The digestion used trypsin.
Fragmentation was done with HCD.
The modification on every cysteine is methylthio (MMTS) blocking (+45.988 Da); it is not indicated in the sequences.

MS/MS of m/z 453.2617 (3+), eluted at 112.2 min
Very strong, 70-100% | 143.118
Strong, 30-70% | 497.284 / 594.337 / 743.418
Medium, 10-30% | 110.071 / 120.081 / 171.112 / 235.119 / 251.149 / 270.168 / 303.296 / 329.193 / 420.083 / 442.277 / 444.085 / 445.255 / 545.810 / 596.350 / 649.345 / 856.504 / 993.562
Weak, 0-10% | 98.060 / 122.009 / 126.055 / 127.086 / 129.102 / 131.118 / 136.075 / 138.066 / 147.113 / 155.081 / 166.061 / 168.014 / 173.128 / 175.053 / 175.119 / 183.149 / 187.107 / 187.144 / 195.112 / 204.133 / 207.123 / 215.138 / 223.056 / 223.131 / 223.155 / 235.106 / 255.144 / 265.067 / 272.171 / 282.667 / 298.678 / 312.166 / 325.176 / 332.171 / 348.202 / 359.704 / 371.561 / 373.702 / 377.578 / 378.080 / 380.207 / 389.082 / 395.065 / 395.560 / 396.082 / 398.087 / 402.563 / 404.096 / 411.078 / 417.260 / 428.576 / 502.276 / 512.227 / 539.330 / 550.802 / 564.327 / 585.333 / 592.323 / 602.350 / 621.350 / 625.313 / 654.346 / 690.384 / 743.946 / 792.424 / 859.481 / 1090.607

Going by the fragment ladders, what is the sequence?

The 3+ precursor ion, m/z 453.2617, has neutral mass 1356.763 Da.

Take water plus a proton (19.018) as the start and read the y series from the C-terminus:
y1 175.119: +156.101 = R
y2 272.171: +97.052 = P
y3 329.193: +57.022 = G
y4 442.277: +113.084 = L/I
y5 539.330: +97.053 = P
y6 596.350: +57.020 = G
y7 743.418: +147.068 = F
y8 856.504: +113.086 = L/I
y9 993.562: +137.058 = H
y10 1090.607: +97.045 = P
Gap between the last y ion and the whole peptide (MH+): 267.16 = an unassigned stretch

Take a proton (1.007) as the start and read the b series from the N-terminus:
b2 171.112: +170.105 = maybe A + V, or G + L/I; order not shown
b 502.276: +331.164 = an unassigned stretch

Given the precursor mass, the b ion at 171.112 and the y ion at 1090.607 break bonds that are 97.06 apart: P

The steps fix <gap 170.105>PPHLFGPLGPR, where a mass stands for residues that they leave open. L = Leu or Ile.

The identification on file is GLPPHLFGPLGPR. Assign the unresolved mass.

The gap of 170.105 is GL, calculated 170.106.
Its calculated mass is 1356.767 Da, and the precursor gives 1356.763.

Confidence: 0.99
Interpreted peaks: immonium H = 110.071; immonium F = 120.081; int GP-28 = 127.086; a2 = 143.118; int GP = 155.081; b2 = 171.112; y1 = 175.119; int PP = 195.112; int PH-28 = 207.123; int HL-28 = 223.155; int PH = 235.119; int HL = 251.149; y2-17 = 255.144; y5(2+) = 270.168; y2 = 272.171; y6(2+) = 298.678; y3-17 = 312.166; y3 = 329.193; int PPH = 332.171; int PHL = 348.202; y4 = 442.277; int LPPH = 445.255; y9(2+) = 497.284; b5 = 502.276; y5 = 539.330; y10(2+) = 545.810; int PPHLF = 592.323; y11(2+) = 594.337; y6 = 596.350; int PPHLFG = 649.345; y7 = 743.418; y8 = 856.504; y9 = 993.562; y10 = 1090.607